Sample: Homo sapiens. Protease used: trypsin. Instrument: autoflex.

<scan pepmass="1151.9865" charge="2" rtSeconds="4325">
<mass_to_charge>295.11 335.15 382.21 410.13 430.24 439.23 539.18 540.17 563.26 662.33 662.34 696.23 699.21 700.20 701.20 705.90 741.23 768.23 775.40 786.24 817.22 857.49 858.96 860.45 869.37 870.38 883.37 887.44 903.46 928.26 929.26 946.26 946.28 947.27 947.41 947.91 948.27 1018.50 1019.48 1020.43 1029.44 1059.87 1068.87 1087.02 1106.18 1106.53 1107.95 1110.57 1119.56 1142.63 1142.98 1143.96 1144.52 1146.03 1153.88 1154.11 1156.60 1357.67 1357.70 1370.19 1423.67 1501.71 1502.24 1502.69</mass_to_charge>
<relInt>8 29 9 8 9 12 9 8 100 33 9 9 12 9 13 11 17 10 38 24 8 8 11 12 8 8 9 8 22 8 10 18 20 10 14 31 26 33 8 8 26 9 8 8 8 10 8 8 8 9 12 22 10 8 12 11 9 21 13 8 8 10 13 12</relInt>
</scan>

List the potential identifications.
1. DMYEC(cam)SC(cam)PELDQLVDIC(cam)R, 90%

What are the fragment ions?
335.15 = y2, 563.26 = y4, 662.33 = y5, 775.40 = y6, 903.46 = y7, 1018.50 = y8, 1357.67 = y11, 947.41 = y15²⁺, 410.13 = b3, 539.18 = b4, 699.21 = b5, 786.24 = b6, 946.28 = b7, 1020.43 = y16-NH3²⁺, 768.23 = b6-H2O, 928.26 = b7-H2O, 1142.98 = prec-H2O²⁺, 295.11 = int MY, 540.17 = int YEC(cam)S, 947.91 = y15²⁺ M+1